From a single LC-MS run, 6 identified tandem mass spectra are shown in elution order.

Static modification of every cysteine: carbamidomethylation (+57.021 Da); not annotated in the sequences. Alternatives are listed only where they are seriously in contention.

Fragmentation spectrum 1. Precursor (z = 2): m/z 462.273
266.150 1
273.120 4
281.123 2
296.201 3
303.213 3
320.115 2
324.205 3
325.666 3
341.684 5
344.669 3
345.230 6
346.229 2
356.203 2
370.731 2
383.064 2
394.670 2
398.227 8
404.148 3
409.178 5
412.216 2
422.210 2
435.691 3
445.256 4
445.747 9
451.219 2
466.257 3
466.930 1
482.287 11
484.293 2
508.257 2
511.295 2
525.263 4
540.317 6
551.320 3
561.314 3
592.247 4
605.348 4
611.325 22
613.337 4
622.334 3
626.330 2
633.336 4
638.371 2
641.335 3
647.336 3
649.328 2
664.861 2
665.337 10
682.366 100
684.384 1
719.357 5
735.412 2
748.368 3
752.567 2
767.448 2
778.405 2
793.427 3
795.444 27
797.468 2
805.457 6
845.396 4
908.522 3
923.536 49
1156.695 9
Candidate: KIAEHAVR (confidence 0.99)
Modified residues: none
Fragment ions:
296.201	b3-NH3
341.684	y6^2
345.230	y3
398.227	y7^2
482.287	y4
561.314	b5-H2O
611.325	y5
633.336	b6-NH3
665.337	y6-NH3
682.366	y6
795.444	y7
923.536	p

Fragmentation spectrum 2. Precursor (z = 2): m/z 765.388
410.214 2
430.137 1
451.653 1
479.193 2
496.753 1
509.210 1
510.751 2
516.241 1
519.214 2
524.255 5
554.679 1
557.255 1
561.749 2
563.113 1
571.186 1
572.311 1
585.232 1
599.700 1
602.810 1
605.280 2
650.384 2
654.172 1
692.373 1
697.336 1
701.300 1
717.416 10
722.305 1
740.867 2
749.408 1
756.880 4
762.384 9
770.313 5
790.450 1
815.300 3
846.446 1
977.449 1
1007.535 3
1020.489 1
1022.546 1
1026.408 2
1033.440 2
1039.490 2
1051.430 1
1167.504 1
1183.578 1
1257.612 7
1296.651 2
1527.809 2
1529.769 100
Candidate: GSKHNPGENVYISK (confidence 0.90)
Modified residues: none; Protein's organism: Flavobacterium johnsoniae
Fragment ions:
410.214	b4
510.751	b10^2
524.255	b5
756.880	p-NH3^2
1020.489	b10
1257.612	y11
1296.651	b12
1529.769	p

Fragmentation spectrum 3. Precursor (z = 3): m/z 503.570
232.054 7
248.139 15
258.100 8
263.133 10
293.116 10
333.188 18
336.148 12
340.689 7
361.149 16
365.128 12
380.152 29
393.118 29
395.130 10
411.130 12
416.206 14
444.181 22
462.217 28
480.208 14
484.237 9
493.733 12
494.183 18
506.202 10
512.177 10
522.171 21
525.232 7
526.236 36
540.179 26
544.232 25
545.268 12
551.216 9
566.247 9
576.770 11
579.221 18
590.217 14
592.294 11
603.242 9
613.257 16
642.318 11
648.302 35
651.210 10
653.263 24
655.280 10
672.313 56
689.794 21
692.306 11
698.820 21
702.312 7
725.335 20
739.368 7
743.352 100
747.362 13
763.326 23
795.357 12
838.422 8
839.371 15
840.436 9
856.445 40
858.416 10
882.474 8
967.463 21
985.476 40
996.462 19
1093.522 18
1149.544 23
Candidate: ICSYELAEQMHK (confidence 0.90)
Modified residues: only the fixed ones; Protein's organism: Flavobacterium johnsoniae
Fragment ions:
361.149	b3
484.237	y8-H2O^2
506.202	b4-H2O
526.236	y4-NH3
540.179	CSYE internal
653.263	b5
655.280	y5-NH3
672.313	y5
689.794	y11-NH3^2
725.335	y6-H2O
743.352	y6
838.422	y7-H2O
856.445	y7
967.463	y8-H2O
985.476	y8

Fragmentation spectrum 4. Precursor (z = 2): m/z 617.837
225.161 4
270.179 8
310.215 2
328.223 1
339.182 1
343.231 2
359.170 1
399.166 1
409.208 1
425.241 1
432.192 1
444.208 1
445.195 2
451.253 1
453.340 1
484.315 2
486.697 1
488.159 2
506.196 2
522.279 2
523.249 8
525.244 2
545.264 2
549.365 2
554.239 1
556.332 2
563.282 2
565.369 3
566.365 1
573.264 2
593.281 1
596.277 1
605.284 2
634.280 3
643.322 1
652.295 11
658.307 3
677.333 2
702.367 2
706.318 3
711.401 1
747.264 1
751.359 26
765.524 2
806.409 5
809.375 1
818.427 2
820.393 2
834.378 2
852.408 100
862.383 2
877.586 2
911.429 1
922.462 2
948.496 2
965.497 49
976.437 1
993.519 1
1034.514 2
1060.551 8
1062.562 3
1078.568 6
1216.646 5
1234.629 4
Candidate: GVIITVENFDK (confidence 0.99)
Modified residues: none
Fragment ions:
270.179	b3
328.223	IIT internal
409.208	y3
444.208	TVEN internal
484.315	b5
523.249	y4
565.369	b6-H2O
634.280	y5-H2O
652.295	y5
751.359	y6
852.408	y7
965.497	y8
1060.551	y9-H2O
1078.568	y9

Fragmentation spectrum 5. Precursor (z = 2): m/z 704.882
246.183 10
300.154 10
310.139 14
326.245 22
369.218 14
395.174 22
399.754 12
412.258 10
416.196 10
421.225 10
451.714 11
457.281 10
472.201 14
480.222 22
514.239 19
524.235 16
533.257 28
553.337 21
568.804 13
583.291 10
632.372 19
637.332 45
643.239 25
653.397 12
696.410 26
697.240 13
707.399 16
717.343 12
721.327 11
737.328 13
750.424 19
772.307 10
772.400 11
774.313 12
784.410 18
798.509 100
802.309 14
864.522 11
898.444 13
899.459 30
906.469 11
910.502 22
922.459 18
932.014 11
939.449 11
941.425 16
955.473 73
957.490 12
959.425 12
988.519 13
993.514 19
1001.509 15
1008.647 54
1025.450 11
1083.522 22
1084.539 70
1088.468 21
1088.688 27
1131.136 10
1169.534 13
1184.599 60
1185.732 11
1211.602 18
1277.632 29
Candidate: LIVQGDNFSFLR (confidence 0.90)
Modified residues: none; Protein's organism: Flavobacterium johnsoniae
Fragment ions:
326.245	b3
533.257	y9-H2O^2
583.291	y10-NH3^2
898.444	y7
955.473	y8
1083.522	y9

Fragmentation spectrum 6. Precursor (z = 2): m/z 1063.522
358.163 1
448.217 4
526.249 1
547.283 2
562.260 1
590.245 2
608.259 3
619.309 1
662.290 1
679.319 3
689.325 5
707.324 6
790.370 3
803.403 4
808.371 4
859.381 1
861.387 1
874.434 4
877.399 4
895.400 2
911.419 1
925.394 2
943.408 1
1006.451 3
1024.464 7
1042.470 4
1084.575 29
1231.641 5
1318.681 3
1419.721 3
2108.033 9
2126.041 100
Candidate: YSIEDVTSFPIANAAVSDAR (confidence 0.90)
Modified residues: none
Fragment ions:
358.163	IED internal
448.217	y4
547.283	y5
590.245	b5-H2O
608.259	b5
707.324	b6
790.370	b7-H2O
803.403	y8
808.371	b7
874.434	y9
877.399	b8-H2O
895.400	b8
1024.464	b9-H2O
1042.470	b9
1084.575	y11
1231.641	y12
1318.681	y13
1419.721	y14
2126.041	p

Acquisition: Taxonomy: Flavobacterium johnsoniae. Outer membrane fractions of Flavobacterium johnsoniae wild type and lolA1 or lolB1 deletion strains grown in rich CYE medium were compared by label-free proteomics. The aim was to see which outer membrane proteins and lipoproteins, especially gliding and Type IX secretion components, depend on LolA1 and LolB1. The digestion used trypsin. What were the spectra measured on? timsTOF Pro.